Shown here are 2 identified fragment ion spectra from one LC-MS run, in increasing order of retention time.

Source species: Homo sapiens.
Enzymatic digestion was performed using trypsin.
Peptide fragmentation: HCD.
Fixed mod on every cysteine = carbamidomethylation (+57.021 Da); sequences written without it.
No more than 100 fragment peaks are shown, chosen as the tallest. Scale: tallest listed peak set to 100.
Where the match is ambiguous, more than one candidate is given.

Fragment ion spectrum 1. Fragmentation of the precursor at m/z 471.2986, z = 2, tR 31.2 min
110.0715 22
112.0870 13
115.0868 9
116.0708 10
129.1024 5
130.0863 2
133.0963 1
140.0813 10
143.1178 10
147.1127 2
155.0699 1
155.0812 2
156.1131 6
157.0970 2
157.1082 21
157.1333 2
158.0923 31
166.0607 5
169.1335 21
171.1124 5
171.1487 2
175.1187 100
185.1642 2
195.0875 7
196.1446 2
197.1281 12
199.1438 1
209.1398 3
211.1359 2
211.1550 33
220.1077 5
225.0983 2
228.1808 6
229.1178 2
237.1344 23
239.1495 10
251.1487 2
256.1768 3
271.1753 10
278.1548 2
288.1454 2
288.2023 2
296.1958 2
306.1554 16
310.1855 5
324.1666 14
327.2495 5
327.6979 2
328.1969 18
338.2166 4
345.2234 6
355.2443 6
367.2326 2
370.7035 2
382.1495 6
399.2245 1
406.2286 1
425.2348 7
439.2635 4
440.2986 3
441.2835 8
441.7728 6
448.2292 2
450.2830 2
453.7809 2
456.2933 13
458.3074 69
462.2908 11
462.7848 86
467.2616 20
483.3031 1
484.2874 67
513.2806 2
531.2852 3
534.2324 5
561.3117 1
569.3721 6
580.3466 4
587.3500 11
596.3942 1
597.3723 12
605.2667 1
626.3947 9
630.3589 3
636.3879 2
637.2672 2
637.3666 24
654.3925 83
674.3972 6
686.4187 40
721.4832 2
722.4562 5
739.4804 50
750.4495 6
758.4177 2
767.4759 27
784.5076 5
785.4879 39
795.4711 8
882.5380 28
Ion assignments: 112.0870 is Imm-R-NH3; 143.1178 is internal IG-CO; 157.1082 is y1-H2O+; 158.0923 is y1-NH3+; 171.1124 is internal IG; 171.1487 is internal VV-CO; 175.1187 is y1+; 199.1438 is internal VV; 228.1808 is a2+; 229.1178 is internal VQ[Deamidated]; 239.1495 is b2-NH3+; 256.1768 is b2+; 271.1753 is y2-NH3+; 288.2023 is y2+; 327.2495 is a3+; 327.6979 is b6++; 328.1969 is y3-NH3+; 338.2166 is b3-NH3+; 345.2234 is y3+; 355.2443 is b3+; 399.2245 is internal VQ[Deamidated]IG; 440.2986 is y4-H2O+; 441.2835 is y4-NH3+; 456.2933 is a4+; 458.3074 is y4+; 462.2908 is precursor-H2O++; 462.7848 is precursor-NH3++; 467.2616 is b4-NH3+; 484.2874 is b4+; 569.3721 is a5+; 580.3466 is b5-NH3+; 587.3500 is y5+; 597.3723 is b5+; 626.3947 is a6+; 636.3879 is b6-H2O+; 637.3666 is b6-NH3+; 654.3925 is b6+; 686.4187 is y6+; 739.4804 is a7+; 750.4495 is b7-NH3+; 767.4759 is b7+; 785.4879 is y7+
Suggested sequence: RVVQ[Deamidated]IGIR
Est. probability: 0.99
PTMs: deamidation on Q4
Mass error: +0.9 ppm
Protein: Guanidino acid hydrolase, mitochondrial (AGMAT, Q9BSE5)

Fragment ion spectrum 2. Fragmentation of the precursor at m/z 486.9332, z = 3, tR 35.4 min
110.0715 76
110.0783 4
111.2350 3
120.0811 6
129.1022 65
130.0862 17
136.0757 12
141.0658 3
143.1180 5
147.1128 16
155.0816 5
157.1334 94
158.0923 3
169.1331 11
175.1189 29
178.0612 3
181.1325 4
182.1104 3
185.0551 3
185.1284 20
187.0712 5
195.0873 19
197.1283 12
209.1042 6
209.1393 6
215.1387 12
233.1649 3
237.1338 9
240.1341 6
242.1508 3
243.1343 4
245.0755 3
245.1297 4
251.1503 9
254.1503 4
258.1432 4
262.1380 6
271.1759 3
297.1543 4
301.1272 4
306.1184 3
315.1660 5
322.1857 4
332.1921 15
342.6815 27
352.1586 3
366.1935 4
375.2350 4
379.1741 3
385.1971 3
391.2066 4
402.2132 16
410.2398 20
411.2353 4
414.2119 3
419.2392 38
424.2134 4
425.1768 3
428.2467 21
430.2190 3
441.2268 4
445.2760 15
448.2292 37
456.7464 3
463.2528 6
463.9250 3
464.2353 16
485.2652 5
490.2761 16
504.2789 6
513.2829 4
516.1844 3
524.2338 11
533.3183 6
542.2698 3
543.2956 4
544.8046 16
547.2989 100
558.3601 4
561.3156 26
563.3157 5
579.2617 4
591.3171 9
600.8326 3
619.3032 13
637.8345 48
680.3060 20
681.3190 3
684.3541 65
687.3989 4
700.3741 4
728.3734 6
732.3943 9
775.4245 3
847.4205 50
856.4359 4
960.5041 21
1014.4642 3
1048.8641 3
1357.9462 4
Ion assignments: 110.0715 is Imm-H; 120.0811 is Imm-F; 136.0757 is Imm-Y; 157.1334 is a2+; 158.0923 is y1-NH3+; 175.1189 is y1+; 185.1284 is b2+; 187.0712 is internal GE; 195.0873 is internal HG; 240.1341 is internal EK-H2O; 242.1508 is b3+; 245.1297 is internal PF; 258.1432 is internal EK; 297.1543 is internal GEK-H2O; 301.1272 is internal YH; 315.1660 is internal GEK; 322.1857 is y2+; 342.6815 is y6++; 402.2132 is y3-NH3+; 414.2119 is internal LYH; 419.2392 is y3+; 424.2134 is y7++; 428.2467 is internal LGEK; 456.7464 is b8++; 463.2528 is y12+++; 485.2652 is b9++; 490.2761 is y4+; 544.8046 is y9++; 547.2989 is y5+; 637.8345 is y11++; 684.3541 is y6+; 847.4205 is y7+; 960.5041 is y8+
Suggested sequence: ALGEKLYHGAPFR
Est. probability: 0.99
PTMs: none
Mass error: -0.1 ppm
Protein: Guanidino acid hydrolase, mitochondrial (AGMAT, Q9BSE5)